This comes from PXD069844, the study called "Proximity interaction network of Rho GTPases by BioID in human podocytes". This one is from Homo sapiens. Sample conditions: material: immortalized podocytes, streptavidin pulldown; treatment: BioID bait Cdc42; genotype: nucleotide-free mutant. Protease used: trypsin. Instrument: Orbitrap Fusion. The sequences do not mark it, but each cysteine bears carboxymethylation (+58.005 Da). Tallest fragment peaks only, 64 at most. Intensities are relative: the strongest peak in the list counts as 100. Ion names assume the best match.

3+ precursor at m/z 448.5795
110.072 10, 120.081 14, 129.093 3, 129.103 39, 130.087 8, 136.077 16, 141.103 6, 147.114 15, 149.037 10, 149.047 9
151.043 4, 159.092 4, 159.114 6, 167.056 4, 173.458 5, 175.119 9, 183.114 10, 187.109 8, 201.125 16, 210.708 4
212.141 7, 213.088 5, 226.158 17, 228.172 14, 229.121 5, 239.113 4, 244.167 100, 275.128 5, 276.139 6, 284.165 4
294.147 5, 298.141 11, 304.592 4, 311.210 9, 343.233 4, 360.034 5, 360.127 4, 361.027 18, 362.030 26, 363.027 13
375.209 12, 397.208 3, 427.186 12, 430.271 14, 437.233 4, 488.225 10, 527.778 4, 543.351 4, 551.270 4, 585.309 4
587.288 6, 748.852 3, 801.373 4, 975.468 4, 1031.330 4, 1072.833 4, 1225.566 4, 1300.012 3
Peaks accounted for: 244.167 is y2 | 129.103 is y1-18 | 226.158 is y2-18 | 147.114 is y1 | 430.271 is y4 | 228.172 is b2 | 427.186 is int. PDVD | 375.209 is b3 | 311.210 is b3-64 | 130.087 is y1-17 | 587.288 is b5 | 294.147 is b5^2 | 543.351 is y5 | 343.233 is y3 | 360.127 is int. M(+15.99)PD | 801.373 is b7
Peptide call: VKM(+15.99)PDVDISVPK
Confidence: 99%
Modifications: oxidation on M3
Molecular formula: C59H102N14O19S
Calculated mass: 1342.7166 Da
Mass error: +0.0 ppm
Source protein: Neuroblast differentiation-associated protein AHNAK (AHNAK, Q09666)
Location: 5143-5154
Precursor neutral mass: 1342.717 Da
Order not shown by the fragments: V1-K2, P4-D5, V6-D7